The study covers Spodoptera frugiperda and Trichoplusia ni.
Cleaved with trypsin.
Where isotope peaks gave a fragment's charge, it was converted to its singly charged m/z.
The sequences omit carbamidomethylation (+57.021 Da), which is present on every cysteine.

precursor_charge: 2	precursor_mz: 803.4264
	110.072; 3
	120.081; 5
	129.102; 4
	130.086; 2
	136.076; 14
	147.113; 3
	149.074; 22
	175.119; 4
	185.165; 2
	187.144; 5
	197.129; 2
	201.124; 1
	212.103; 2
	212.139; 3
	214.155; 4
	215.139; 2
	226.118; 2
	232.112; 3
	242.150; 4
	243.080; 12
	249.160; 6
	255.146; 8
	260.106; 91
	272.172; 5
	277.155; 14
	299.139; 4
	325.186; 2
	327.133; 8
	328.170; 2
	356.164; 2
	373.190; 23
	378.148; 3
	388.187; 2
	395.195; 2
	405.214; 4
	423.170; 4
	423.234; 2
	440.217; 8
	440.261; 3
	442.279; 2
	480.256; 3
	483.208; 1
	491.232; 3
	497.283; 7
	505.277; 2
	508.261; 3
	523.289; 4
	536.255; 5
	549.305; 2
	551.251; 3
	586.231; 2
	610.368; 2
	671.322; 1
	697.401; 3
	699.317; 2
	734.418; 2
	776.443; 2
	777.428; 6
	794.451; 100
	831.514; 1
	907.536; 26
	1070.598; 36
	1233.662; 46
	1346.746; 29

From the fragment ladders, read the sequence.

The 2+ precursor ion, m/z 803.4264, has neutral mass 1604.838 Da.

Series: y; read from: C-terminus; start: water plus a proton (19.018):
y1 175.119: +156.101 = R
y2 272.172: +97.053 = P
y4 440.261: +168.089 = tentatively A + P, order unknown
y5 497.283: +57.022 = G
y6 610.368: +113.085 = L/I
y7 697.401: +87.033 = S
y8 794.451: +97.050 = P
y9 907.536: +113.085 = L/I
y10 1070.598: +163.062 = Y
y11 1233.662: +163.064 = Y
y12 1346.746: +113.084 = L/I
Step from the last y ion to MH+: 259.10 = tentatively C(+57.02) + V, or M + Q, order unknown

The b ions, taken from the N-terminus, build up from a proton (1.007):
b2 260.106: +259.099 = tentatively C(+57.02) + V, or M + Q, order unknown
b3 373.190: +113.084 = L/I
b4 536.255: +163.065 = Y
b5 699.317: +163.062 = Y

Sequence with mass gaps: <gap 259.099>LYYLPSLG<gap 168.089>PR. I and L are not distinguished.

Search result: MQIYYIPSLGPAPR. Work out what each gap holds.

259.099 = MQ (calculated 259.099)
168.089 = PA (calculated 168.090)
Calculated mass 1604.838 Da; observed 1604.838 Da.

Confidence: 0.99
Labelled peaks: 175.12 y1; 272.17 y2; 440.26 y4; 497.28 y5; 610.37 y6; 697.40 y7; 794.45 y8; 907.54 y9; 1070.60 y10; 1233.66 y11; 1346.75 y12; 260.11 b2; 373.19 b3; 536.26 b4; 699.32 b5; 255.15 y2-NH3; 423.23 y4-NH3; 480.26 y5-NH3; 776.44 y8-H2O; 777.43 y8-NH3; 243.08 b2-NH3; 356.16 b3-NH3; 232.11 a2; 508.26 a4; 671.32 a5; 201.12 SL internal; 214.16 QI-CO internal; 226.12 GPA internal; 242.15 QI internal; 249.16 IY-CO internal; 277.16 IY internal; 299.14 YY-CO internal; 327.13 YY internal; 405.21 QIY internal; 440.22 IYY internal; 523.29 PSLGPA internal; 136.08 imm Y